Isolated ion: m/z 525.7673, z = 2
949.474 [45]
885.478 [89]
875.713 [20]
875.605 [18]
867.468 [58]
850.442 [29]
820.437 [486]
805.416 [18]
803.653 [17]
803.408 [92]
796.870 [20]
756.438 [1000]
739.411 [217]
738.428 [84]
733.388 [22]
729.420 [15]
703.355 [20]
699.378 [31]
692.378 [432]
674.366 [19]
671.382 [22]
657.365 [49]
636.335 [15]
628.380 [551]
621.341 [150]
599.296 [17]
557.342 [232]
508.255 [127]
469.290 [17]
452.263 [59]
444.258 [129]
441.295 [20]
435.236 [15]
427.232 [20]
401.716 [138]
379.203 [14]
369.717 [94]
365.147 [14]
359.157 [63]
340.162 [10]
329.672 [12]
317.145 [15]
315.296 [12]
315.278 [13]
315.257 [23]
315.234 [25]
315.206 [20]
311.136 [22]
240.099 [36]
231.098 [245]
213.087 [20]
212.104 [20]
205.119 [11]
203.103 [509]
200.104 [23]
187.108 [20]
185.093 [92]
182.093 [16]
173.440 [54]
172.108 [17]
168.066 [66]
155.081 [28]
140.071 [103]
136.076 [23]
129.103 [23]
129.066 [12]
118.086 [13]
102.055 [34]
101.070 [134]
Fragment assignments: 118.086 y1 +V, 205.119 y2 +S, 508.255 y4 +RM(ox), 621.341 y5 +L, 692.378 y6 +A, 820.437 y7 +Q, 949.474 y8 +E, 231.098 b2 +TE, 359.157 b3 +Q, 699.378 b6 +ALR, 187.108 y2-H2O, 444.258 y4-CH4SO, 557.342 y5-CH4SO, 628.380 y6-CH4SO, 674.366 y6-H2O, 756.438 y7-CH4SO, 803.408 y7-NH3, 401.716 y7-H2O^2+, 885.478 y8-CH4SO, 213.087 b2-H2O, 203.103 a2, 671.382 a6, 469.290 int. QALR, 101.070 imm(Q), 102.055 imm(E)
Call: TEQALRM(ox)SV
ID confidence: 99%
Chemical formula: C42H75N13O16S; Source protein: Keratin, type I cytoskeletal 19 (KRT19, P08727); Position in protein: 171-179; Organism: Homo sapiens; Measured neutral mass: 1049.520 Da

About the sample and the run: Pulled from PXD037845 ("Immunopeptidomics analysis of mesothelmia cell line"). The analysed material came from Homo sapiens. Enzyme: none (no digestion step). The mass spectrometer was Orbitrap Fusion.